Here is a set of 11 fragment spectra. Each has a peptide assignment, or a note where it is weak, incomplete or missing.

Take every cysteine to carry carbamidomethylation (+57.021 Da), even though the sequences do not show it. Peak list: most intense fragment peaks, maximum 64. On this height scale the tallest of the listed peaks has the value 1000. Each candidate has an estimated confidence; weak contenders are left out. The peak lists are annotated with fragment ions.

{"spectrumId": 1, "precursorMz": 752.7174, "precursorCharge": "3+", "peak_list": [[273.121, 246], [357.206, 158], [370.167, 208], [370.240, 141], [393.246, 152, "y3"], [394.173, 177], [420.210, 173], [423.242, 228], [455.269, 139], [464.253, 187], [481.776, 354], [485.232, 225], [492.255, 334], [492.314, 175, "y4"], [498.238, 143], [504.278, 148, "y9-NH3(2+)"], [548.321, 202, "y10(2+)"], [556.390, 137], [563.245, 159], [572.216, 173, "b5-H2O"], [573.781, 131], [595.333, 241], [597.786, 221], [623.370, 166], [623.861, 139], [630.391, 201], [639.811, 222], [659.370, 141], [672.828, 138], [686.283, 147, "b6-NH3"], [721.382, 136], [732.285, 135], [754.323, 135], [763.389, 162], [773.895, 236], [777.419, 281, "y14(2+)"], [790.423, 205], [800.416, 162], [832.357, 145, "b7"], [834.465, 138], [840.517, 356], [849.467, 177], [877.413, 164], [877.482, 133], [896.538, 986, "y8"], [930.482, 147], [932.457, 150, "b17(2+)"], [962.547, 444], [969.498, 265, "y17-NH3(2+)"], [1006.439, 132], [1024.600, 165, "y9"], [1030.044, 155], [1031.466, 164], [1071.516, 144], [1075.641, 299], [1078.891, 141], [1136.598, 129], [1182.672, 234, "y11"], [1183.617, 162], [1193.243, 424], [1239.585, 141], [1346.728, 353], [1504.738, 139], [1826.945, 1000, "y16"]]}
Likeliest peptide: EATQCIEELSAQGPLHVFVK
Conf.: fairly confident
Molecular formula: C99H158N26O32S; Bonds covered: 9 of 19; Source protein: Eukaryotic translation initiation factor 4 gamma 3 (Eif4g3, Q80XI3); Protein positions: 1235-1254; Measured neutral mass: 2255.130 Da

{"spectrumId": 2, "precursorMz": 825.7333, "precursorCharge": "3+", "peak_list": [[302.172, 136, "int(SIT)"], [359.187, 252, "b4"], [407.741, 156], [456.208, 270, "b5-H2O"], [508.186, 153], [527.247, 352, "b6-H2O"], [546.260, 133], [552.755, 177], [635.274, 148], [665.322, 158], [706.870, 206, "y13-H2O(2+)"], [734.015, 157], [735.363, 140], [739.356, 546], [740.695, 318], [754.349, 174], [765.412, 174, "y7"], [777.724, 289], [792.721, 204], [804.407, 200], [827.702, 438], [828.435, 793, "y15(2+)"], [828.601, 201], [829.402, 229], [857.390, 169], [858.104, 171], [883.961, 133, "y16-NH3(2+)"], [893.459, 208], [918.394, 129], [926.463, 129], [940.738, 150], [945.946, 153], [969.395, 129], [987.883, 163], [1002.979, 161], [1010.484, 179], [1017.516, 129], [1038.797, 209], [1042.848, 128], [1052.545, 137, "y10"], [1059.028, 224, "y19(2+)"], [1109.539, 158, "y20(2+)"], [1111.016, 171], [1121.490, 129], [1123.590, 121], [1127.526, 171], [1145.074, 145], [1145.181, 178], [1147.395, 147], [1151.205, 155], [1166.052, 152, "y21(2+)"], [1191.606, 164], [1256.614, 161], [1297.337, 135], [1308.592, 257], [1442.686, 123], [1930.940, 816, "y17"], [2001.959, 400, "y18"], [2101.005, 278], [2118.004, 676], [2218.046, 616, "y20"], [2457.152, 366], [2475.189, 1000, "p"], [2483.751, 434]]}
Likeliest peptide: GSITDAM[+15.9949]QPQQLHASEVLSSGFR
Conf.: fairly confident
Molecular formula: C104H167N31O37S; Bonds covered: 8 of 22; Source protein: von Willebrand factor A domain-containing protein 1 (Vwa1, Q8R2Z5); Protein positions: 207-229; Measured neutral mass: 2474.178 Da

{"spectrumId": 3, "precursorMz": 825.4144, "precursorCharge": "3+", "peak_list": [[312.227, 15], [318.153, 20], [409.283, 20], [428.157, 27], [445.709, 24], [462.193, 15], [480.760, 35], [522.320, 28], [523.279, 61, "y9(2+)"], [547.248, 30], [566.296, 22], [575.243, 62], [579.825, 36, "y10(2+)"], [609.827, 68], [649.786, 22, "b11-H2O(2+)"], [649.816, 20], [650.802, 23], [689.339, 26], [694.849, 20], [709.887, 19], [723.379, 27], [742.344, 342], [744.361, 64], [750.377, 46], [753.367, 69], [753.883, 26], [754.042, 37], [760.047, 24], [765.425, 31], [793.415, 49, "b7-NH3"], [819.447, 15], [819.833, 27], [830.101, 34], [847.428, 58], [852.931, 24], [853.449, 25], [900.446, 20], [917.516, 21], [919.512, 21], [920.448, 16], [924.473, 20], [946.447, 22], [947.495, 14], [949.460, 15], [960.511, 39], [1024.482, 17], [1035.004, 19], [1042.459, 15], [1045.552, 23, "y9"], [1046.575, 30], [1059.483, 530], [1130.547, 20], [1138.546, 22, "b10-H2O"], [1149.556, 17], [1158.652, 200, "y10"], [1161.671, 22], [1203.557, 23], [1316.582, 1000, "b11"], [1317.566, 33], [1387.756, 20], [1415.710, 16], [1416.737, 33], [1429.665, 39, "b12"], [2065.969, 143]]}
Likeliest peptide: DILDKPQSVCCLHTM[+15.9949]LSLLSK
Conf.: tentative
Measured neutral mass: 2473.221 Da

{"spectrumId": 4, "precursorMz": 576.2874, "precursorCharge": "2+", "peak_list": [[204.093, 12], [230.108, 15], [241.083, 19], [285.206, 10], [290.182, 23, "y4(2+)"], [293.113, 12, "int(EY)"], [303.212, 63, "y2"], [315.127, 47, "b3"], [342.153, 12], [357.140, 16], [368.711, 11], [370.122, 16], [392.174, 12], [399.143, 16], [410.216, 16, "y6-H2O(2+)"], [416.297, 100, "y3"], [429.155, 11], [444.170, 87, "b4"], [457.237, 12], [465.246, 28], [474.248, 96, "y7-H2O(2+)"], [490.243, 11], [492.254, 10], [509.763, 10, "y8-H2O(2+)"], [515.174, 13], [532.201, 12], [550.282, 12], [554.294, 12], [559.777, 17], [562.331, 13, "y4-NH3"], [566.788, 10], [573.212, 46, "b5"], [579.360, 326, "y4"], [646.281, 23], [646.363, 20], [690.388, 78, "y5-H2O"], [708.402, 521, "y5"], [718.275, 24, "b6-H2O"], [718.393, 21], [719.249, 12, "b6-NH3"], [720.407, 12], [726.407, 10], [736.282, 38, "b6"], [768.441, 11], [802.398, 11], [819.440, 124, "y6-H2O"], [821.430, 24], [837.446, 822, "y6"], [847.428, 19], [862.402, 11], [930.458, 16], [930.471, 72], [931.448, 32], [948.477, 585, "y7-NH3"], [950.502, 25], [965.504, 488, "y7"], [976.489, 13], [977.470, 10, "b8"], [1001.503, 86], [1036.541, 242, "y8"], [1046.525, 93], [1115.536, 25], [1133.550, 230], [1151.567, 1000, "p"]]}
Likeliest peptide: DAQEEYIKR
Conf.: confident
Molecular formula: C49H78N14O18; Bonds covered: 8 of 8; Source protein: Fructose-bisphosphate aldolase (Aldoart2, A6ZI47); Protein positions: 323-331; Measured neutral mass: 1150.560 Da

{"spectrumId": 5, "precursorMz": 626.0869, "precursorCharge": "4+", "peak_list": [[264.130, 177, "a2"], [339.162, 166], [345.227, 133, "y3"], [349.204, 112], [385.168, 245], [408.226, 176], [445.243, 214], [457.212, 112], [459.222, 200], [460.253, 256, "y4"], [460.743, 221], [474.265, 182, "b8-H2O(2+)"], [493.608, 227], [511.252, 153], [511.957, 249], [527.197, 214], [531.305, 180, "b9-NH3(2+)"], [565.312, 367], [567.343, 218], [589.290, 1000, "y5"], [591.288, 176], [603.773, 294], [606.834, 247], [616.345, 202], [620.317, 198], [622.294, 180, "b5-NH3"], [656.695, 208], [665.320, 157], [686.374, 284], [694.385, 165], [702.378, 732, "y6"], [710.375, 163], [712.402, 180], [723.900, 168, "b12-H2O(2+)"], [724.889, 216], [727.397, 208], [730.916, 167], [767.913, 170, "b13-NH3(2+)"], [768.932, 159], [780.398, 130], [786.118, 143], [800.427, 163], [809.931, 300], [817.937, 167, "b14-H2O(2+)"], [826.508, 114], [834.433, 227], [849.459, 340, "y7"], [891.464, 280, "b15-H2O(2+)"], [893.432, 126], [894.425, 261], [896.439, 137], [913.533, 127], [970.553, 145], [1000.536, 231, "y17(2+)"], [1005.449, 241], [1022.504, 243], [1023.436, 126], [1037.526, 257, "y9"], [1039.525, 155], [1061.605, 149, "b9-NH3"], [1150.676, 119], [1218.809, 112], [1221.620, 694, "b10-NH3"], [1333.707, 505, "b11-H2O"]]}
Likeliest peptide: QYLPHVARLCLISTFLEDGIR
Conf.: fairly confident
Molecular formula: C113H181N31O31S; Bonds covered: 7 of 20; Source protein: Surfeit locus protein 4 (Surf4, Q64310); Protein positions: 23-43; Measured neutral mass: 2500.318 Da

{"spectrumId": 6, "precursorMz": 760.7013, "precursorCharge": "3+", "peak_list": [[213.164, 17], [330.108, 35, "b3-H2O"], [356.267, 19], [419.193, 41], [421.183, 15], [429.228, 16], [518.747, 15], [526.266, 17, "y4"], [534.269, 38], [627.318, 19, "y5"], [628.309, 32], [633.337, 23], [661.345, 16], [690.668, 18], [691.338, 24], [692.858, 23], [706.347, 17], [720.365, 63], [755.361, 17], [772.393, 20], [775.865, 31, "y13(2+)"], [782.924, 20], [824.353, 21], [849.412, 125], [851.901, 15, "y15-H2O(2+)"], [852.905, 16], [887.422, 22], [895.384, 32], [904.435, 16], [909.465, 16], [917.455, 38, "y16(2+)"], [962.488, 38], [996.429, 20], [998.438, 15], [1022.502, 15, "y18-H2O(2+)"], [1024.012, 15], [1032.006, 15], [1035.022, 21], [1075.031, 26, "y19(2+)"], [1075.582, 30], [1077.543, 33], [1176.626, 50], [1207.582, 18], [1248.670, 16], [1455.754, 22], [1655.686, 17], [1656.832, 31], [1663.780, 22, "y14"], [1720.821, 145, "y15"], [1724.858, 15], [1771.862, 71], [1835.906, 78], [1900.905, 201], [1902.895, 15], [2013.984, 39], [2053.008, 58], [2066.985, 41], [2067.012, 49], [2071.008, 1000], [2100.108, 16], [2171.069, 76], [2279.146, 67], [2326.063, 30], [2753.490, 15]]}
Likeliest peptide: MSEVLGITDDNHVLETFMTK
Conf.: fairly confident
Molecular formula: C98H158N24O34S2; Bonds covered: 7 of 19; Source protein: Ran-binding protein 17 (Ranbp17, Q99NF8); Protein positions: 575-594; Measured neutral mass: 2279.082 Da

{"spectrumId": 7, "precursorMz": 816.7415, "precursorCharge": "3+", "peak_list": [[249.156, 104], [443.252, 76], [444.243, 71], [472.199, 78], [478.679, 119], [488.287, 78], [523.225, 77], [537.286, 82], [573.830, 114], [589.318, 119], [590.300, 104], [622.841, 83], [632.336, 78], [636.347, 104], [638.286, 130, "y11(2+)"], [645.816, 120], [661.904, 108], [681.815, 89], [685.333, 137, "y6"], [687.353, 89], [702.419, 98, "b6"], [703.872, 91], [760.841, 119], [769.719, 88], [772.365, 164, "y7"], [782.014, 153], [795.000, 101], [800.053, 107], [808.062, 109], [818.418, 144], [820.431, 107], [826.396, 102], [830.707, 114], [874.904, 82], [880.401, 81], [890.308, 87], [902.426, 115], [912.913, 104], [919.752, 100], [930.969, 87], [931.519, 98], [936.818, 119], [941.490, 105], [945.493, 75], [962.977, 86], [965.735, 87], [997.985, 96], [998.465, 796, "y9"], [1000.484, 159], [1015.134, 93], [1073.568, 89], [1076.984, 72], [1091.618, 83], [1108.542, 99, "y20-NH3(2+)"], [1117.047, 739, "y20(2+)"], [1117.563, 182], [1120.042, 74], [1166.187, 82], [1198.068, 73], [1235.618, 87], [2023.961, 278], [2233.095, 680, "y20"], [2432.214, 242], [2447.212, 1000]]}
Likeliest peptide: SKPLYLDISGVNYPESTSHGQR
Conf.: fairly confident
Molecular formula: C107H166N30O36; Bonds covered: 6 of 21; Measured neutral mass: 2447.203 Da

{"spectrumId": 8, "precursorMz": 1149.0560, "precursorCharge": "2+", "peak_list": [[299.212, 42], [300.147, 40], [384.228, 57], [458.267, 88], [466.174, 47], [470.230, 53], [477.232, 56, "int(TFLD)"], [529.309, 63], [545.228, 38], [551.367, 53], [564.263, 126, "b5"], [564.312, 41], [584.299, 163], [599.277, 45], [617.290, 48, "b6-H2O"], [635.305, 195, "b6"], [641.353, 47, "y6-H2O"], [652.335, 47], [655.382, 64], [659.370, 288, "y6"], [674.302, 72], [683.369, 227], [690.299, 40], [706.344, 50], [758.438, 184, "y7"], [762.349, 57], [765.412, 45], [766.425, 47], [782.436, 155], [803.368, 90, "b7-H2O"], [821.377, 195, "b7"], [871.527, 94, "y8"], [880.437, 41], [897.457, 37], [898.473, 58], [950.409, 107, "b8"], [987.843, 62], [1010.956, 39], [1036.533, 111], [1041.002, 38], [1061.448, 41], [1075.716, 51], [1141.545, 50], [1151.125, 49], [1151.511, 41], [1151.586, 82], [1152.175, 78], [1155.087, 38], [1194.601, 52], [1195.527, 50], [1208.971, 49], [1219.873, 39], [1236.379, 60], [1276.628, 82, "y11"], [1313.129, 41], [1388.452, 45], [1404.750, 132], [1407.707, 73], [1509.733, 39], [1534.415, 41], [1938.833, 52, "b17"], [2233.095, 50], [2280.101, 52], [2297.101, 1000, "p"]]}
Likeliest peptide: STFLDAWEAM[+15.9949]EELVDQGLVK
Conf.: fairly confident
Molecular formula: C102H157N23O35S; Bonds covered: 9 of 19; Source protein: Aldo-keto reductase family 1 member B7 (Akr1b7, P21300); Protein positions: 136-155; Measured neutral mass: 2296.097 Da

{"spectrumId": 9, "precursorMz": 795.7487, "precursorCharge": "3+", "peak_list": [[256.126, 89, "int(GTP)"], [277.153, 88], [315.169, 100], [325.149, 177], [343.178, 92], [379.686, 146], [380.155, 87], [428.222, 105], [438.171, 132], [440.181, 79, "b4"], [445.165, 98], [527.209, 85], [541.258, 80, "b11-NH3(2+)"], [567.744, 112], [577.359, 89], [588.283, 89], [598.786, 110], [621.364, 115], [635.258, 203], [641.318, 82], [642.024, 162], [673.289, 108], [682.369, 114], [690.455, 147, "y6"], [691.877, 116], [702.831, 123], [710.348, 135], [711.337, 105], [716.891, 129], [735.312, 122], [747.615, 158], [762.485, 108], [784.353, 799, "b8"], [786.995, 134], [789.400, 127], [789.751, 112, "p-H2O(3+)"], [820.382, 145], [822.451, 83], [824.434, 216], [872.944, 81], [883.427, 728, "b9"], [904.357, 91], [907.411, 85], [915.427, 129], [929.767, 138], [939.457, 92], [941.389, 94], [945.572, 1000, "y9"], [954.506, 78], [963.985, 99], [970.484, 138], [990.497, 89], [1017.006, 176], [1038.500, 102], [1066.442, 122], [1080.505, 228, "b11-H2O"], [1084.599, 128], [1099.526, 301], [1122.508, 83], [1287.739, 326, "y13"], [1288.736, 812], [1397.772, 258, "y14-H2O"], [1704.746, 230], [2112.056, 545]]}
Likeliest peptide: NTSHSSGLVSQPSGTPSAILFLGK
Conf.: fairly confident
Molecular formula: C104H169N29O35; Bonds covered: 6 of 23; Source protein: [F-actin]-monooxygenase MICAL1 (Mical1, Q8VDP3); Protein positions: 612-635; Measured neutral mass: 2384.224 Da

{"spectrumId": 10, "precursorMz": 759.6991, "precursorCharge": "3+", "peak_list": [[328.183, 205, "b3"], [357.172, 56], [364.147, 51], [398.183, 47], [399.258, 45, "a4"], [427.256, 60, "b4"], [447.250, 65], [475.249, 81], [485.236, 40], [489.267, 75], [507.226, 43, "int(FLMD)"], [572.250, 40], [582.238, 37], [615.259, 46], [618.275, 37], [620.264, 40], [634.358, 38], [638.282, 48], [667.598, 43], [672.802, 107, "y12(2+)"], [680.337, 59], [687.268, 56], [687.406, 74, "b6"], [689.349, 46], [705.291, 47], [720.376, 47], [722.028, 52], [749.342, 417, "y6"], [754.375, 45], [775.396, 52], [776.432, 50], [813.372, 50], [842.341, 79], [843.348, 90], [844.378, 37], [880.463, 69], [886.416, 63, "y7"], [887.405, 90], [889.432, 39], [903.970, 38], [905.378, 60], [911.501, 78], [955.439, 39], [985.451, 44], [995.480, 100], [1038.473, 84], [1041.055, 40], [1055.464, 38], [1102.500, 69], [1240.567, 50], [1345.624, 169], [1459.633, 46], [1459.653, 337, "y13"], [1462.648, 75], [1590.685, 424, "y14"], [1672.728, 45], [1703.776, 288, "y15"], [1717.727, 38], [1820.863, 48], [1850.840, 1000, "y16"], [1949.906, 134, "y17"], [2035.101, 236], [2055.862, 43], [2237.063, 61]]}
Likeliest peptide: VDLVFLMDGSNSIHPDDFQK
Conf.: fairly confident
Molecular formula: C101H153N25O33S; Bonds covered: 8 of 19; Source protein: Collagen alpha-6(VI) chain (Col6a6, Q8C6K9); Protein positions: 998-1017; Measured neutral mass: 2276.075 Da

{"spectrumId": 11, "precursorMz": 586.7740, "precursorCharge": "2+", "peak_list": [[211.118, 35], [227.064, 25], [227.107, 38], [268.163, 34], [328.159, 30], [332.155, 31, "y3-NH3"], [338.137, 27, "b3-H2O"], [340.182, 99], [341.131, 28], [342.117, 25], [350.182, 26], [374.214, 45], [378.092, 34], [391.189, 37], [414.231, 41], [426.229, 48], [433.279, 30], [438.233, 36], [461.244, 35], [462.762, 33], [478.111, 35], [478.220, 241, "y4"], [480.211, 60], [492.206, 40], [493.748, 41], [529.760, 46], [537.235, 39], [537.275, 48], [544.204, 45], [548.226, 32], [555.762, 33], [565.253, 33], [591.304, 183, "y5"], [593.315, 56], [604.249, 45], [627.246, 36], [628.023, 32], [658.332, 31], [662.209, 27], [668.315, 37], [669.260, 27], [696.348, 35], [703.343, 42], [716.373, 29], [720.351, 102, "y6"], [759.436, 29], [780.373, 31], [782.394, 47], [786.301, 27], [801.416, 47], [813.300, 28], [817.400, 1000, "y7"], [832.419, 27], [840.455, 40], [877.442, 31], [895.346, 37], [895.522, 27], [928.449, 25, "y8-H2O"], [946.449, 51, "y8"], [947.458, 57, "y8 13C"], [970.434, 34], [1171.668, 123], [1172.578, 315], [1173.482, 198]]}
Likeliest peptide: EPEPELESSR
Conf.: confident
Molecular formula: C48H77N13O21; Bonds covered: 5 of 9; Source protein: Sperm equatorial segment protein 1 (Spesp1, Q9D5A0); Protein positions: 143-152; Measured neutral mass: 1171.533 Da

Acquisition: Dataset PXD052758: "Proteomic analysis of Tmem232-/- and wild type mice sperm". Organism of origin: Mus musculus. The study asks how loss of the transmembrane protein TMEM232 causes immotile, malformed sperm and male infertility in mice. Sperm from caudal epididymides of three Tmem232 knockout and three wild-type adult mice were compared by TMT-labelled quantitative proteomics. Enzyme: trypsin. The instrument in this experiment was timsTOF Pro. Processing: isotope clusters collapsed and converted to charge 1; other peaks left as measured.